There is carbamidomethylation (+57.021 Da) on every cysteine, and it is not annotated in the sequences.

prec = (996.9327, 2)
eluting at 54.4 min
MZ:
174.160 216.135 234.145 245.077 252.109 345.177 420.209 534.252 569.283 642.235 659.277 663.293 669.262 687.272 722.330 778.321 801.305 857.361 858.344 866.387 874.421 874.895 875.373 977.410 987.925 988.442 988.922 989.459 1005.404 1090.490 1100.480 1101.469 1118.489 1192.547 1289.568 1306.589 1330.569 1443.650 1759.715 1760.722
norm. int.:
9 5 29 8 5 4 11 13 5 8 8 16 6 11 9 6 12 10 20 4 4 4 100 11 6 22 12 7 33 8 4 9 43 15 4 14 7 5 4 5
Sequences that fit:
#1 DEFGTHNGFIPDENGESK: 99%
Calculated monoisotopic mass: 1991.8497 Da; Precursor error: +0.6 ppm; Share of listed intensity explained: 86%; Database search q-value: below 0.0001; Neutral mass: 1991.851 Da; Residues the ladder does not order: D1-E2, F3-T5, G15-E16, S17-K18
Peak identities: 216.135 y2-H2O, 234.145 y2, 245.077 b2, 252.109 internal HN, 345.177 y3-H2O, 420.209 y4, 534.252 y5, 642.235 internal PDENGE, 659.277 a6, 663.293 y6, 669.262 b6-H2O, 687.272 b6, 722.330 y13++, 778.321 y7, 857.361 y8-H2O, 858.344 b8, 866.387 y16-NH3++, 874.895 y16++, 875.373 y8, 977.410 a9, 987.925 p-H2O++, 1005.404 b9, 1090.490 a10, 1100.480 b10-H2O, 1101.469 b10-NH3, 1118.489 b10, 1192.547 y11, 1289.568 y12-NH3, 1306.589 y12, 1330.569 b12, 1443.650 y13, 1759.715 b16, 1760.722 b16 iso1

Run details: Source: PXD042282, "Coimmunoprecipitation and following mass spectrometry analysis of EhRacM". Species sampled: Entamoeba histolytica HM-1:IMSS. Experimental condition: strain: HM-1:IMSS; material: trophozoites; genotype: HA-EhRacM overexpression; treatment: DSP crosslinking; medium: BIS medium; extract: anti-HA co-immunoprecipitation eluate. Proteins were proteolysed with trypsin. Acquired on Orbitrap Fusion Lumos.